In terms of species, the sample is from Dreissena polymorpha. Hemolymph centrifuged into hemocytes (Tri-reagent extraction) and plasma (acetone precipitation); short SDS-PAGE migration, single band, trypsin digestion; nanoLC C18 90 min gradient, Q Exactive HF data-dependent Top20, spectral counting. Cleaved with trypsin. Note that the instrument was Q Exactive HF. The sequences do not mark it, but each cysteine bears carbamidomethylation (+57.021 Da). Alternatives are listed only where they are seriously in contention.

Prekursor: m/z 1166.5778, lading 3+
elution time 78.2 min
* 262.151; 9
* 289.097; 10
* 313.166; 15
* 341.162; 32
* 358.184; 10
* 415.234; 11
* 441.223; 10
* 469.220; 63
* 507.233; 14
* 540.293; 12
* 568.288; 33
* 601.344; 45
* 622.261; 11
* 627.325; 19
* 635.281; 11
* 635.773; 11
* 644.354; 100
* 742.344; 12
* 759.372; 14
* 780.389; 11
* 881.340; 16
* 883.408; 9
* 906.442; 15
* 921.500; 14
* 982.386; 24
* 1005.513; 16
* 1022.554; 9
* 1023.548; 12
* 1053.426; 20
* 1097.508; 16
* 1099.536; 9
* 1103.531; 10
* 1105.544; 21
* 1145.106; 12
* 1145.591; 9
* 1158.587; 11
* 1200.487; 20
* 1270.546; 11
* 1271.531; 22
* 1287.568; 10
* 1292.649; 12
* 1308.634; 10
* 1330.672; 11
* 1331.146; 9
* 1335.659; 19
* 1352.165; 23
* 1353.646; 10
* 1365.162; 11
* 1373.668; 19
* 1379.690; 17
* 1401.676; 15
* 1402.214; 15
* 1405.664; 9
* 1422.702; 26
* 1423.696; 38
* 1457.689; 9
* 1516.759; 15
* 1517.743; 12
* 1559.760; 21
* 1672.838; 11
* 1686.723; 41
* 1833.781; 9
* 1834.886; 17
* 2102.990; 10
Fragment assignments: 262.151 [y2], 644.354 [y6], 759.372 [y7], 906.442 [y8], 1005.513 [y9], 1335.659 [y13], 1422.702 [y14], 1559.760 [y15], 780.389 [y15^2], 1672.838 [y16], 1373.668 [y27^2], 415.234 [y3-H2O], 627.325 [y6-NH3], 742.344 [y7-NH3], 1405.664 [y14-NH3], 1292.649 [y25-H2O^2], 1365.162 [y27-NH3^2], 341.162 [int PGW], 469.220 [int PGWQ], 568.288 [int PGWQV], 1423.696 [y14 M+1]
Ranking:
  ALPGWQVSGGNVDLTCGIIHSGSSVVFDGPGK(carb)SR: 0.35